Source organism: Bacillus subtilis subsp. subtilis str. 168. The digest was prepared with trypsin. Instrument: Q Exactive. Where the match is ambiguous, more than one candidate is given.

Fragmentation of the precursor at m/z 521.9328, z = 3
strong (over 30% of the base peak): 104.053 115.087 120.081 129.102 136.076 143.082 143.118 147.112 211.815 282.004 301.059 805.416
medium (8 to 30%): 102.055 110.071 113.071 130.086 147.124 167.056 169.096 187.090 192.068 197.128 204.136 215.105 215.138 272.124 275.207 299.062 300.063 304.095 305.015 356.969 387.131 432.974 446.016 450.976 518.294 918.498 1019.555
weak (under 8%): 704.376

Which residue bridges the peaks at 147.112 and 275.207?
The spacing of 128.095 matches lysine (K), whose residue mass is 128.095.

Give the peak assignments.
115.087 a2, 143.082 b2, 129.102 y1-H2O, 104.053 imm M, 805.416 y6, 147.112 y1, 130.086 y1-NH3, 275.207 y2, 1019.555 y8, 918.498 y7, 272.124 internal-VDG, 304.095 internal-DGM, 518.294 y4, 704.376 y5

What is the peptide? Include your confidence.
AAVDGMTLTWQDKK
Chance of being right: 99%

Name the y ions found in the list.
y1, y2, y4, y5, y6, y7 and y8.

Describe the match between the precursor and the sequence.
Calculated m/z 521.9327 implies an error of +0.2 ppm.

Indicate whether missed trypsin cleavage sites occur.
Yes; the enzyme missed 1, after K13.